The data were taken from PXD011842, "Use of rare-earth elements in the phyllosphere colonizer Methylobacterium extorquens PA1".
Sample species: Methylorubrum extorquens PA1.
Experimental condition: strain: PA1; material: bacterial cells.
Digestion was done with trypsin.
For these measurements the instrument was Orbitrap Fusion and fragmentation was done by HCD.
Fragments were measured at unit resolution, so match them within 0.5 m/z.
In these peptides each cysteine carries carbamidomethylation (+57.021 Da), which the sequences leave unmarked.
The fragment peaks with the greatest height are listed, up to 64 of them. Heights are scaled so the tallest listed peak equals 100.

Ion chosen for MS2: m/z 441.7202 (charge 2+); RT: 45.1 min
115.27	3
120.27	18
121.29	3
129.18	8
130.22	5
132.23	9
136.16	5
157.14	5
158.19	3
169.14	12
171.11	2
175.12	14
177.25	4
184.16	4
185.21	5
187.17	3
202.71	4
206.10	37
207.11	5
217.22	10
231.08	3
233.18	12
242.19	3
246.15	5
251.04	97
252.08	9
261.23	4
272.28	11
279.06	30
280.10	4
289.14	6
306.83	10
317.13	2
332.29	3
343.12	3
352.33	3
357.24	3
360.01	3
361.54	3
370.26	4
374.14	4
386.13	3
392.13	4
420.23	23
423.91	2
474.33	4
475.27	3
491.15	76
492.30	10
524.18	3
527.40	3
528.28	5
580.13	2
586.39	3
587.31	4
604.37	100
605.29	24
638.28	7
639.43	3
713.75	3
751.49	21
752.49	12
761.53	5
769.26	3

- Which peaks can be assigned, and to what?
  175.12 (y1), 289.14 (y2), 420.23 (y3), 491.15 (y4), 604.37 (y5), 751.49 (y6), 279.06 (b2), 392.13 (b3), 157.14 (y1-H2O), 587.31 (y5-NH3), 374.14 (b3-H2O), 251.04 (a2), 120.27 (imm F), 492.30 (y4 iso1), 605.29 (y5 iso1), 752.49 (y6 iso1)

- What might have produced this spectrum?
  MFIAMNR
Reliability: 0.99
Competing matches: nothing close